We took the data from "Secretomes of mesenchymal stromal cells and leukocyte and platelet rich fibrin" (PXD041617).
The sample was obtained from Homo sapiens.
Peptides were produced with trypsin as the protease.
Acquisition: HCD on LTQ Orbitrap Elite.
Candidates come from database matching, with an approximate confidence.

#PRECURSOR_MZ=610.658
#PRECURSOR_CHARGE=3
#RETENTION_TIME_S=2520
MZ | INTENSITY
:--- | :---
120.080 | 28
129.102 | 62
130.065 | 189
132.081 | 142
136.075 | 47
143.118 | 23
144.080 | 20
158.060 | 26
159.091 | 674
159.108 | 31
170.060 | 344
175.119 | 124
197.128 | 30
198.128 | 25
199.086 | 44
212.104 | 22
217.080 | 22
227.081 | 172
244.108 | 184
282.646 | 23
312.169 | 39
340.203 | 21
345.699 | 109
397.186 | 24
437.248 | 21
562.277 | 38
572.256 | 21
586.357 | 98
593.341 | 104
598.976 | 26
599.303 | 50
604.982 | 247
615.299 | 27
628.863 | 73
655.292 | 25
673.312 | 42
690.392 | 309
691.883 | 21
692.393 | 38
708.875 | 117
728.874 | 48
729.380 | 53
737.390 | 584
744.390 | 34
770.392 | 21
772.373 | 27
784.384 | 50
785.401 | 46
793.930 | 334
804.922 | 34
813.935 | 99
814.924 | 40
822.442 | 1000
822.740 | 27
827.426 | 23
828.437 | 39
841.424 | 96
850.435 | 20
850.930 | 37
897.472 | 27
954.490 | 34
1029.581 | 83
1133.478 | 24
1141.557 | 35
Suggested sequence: WGLGC[Carbamidomethyl]ARPNKPGVYVR
Confidence: firm, 99%
Modified residues: carbamidomethylation on C5; Monoisotopic mass: 1828.9519 Da; Explained intensity: 66%; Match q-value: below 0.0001; Protein: Plasminogen (PLG, P00747); Position in protein: 780-795; Taxon: Homo sapiens; Cleavage: one end was not made by the enzyme
Explained peaks: {"y15²⁺": 822.442, "W immonium": 159.091, "y13²⁺": 737.390, "y14²⁺": 793.930, "y6": 690.392, "parent-NH3³⁺": 604.982, "b2": 244.108, "y1": 175.119, "y12²⁺": 708.875, "y6²⁺": 345.699, "y5": 593.341, "y15-NH3²⁺": 813.935, "y9": 1029.581, "y11²⁺": 628.863, "y13-NH3²⁺+i": 729.380, "y13-NH3²⁺": 728.874, "Y immonium": 136.075, "b10-NH3²⁺": 562.277, "PN internal": 212.104, "y3": 437.248}